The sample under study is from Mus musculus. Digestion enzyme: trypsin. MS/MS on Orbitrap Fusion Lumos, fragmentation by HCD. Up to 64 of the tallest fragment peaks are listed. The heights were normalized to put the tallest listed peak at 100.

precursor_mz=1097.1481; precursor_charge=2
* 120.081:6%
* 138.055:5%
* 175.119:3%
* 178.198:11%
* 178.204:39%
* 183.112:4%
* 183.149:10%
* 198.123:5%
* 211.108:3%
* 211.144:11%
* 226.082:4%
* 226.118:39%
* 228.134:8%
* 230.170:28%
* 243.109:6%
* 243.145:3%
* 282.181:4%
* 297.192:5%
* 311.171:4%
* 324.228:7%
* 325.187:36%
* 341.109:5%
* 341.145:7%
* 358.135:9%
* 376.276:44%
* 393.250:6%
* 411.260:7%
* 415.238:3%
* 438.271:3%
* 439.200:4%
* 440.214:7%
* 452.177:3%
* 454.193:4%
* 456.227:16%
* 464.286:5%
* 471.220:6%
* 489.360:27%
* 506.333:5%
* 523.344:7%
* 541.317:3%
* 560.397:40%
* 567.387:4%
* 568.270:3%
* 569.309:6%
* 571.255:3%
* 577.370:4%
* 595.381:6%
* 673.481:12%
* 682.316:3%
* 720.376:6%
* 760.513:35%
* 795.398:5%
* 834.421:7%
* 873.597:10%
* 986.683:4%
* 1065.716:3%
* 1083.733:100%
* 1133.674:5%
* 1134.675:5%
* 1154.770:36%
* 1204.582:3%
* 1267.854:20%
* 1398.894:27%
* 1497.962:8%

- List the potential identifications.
  #1 INQDPQVMLAPLISIALK[+229.1629] | 0.99

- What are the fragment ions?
  376.276 (y1); 489.360 (y2); 560.397 (y3); 673.481 (y4); 760.513 (y5); 873.597 (y6); 986.683 (y7); 1083.733 (y8); 1154.770 (y9); 1267.854 (y10); 1398.894 (y11); 1497.962 (y12); 228.134 (b2); 471.220 (b4); 568.270 (b5); 795.398 (b7); 1065.716 (y8-18); 211.108 (b2-17); 454.193 (b4-17); 183.149 (internal PL-28); 198.123 (internal PQ-28); 211.144 (internal PL); 226.118 (internal PQ); 243.109 (internal NQ); 282.181 (internal LAP); 324.228 (internal PLI); 325.187 (internal PQV); 341.145 (internal QDP); 358.135 (internal NQD); 411.260 (internal PLIS); 415.238 (internal VMLA); 440.214 (internal DPQV); 456.227 (internal PQVM); 569.309 (internal PQVML); 595.381 (internal PLISIA); 230.170 (intact tag)

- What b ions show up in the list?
  b2, b4, b5 and b7.

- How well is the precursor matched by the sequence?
  The computed m/z is 1097.1476; the error is therefore +0.5 ppm.

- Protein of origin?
  Phosphoglucomutase-1 (Pgm1, Q9D0F9), residues 528 to 545.

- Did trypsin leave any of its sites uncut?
  None were missed.